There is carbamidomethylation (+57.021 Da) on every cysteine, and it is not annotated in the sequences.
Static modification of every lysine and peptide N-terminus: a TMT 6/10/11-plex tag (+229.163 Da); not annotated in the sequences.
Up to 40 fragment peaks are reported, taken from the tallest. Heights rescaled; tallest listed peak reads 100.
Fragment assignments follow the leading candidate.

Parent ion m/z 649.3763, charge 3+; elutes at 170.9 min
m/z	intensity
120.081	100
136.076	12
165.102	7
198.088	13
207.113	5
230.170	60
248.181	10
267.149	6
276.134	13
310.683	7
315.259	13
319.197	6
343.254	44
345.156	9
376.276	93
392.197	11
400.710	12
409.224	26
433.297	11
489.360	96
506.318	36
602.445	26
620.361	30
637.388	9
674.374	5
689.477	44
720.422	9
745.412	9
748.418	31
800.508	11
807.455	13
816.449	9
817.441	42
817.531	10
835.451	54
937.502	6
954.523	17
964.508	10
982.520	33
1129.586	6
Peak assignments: imm(F) 120.08, imm(Y) 136.08, tag ion 230.17, internal FQ 276.13, a1 315.26, b1 343.25, y1 376.28, y2 489.36, b2 506.32, y3 602.45, b3 620.36, y4 689.48, a4 720.42, b4 748.42, y5-17 800.51, a5 807.46, b5-18 817.44, y5 817.53, b5 835.45, a6 954.52, b6-18 964.51, b6 982.52, b7 1129.59
Suggested sequence: IYNQSFFQSLLK (99%)
PTMs: only the fixed ones
Theoretical neutral mass: 1945.1079 Da
Precursor mass error: -0.4 ppm
Share of listed intensity explained: 83%
Backbone bonds with an ion: 11 of 11
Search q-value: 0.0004
Protein match: [F-actin]-monooxygenase MICAL1 (MICAL1, Q8TDZ2)
Residues: 264-275
Measured neutral mass: 1945.107 Da
Order not fixed by the main ion series: none

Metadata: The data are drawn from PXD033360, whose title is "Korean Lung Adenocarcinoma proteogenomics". The biological source of the sample is Homo sapiens. Experimental condition: material: lung tissue; clinical group: never-smoker lung adenocarcinoma without EGFR or ALK alteration; extract: tryptic peptides, high-pH reversed-phase fraction, global proteome; fraction: 6. Digested with trypsin. MS/MS on Q Exactive, fragmentation by HCD.